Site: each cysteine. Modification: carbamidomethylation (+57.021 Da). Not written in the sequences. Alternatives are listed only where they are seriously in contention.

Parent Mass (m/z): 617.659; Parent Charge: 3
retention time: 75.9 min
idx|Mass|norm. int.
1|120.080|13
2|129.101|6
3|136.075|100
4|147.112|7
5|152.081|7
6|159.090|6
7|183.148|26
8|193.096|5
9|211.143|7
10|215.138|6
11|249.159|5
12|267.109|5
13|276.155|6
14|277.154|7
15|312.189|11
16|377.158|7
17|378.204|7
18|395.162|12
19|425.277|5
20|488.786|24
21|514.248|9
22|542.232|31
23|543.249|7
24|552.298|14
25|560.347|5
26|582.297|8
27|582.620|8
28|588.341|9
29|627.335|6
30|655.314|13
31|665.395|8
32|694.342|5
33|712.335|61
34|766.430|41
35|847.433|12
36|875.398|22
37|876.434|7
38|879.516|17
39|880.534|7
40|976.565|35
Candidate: (+42.01)-HSQFLGYPITLYLEK, probability 50%; alternatively (+42.01)-HSQFIGYPITLYLEK, probability 50%
Precursor neutral mass: 1849.955 Da
Assignments for the leading candidate:
136.075	Imm-Y
712.335	b(6)
766.430	y(6)
976.565	y(8)
542.232	b(4)
183.148	internal PI-CO
488.786	y(8)++
875.398	b(7)
879.516	y(7)
552.298	y(4)
120.080	Imm-F
655.314	b(5)
395.162	b(3)
312.189	internal PIT
152.081	a(1)
211.143	internal PI
377.158	b(3)-H2O
147.112	y(1)
277.154	internal LY
215.138	internal IT
276.155	y(2)
129.101	y(1)-H2O
249.159	internal LY-CO
267.109	b(2)

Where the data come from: Sample source (organism): Homo sapiens. Peptides were generated by digestion with trypsin. The technique used to fragment the peptides was HCD.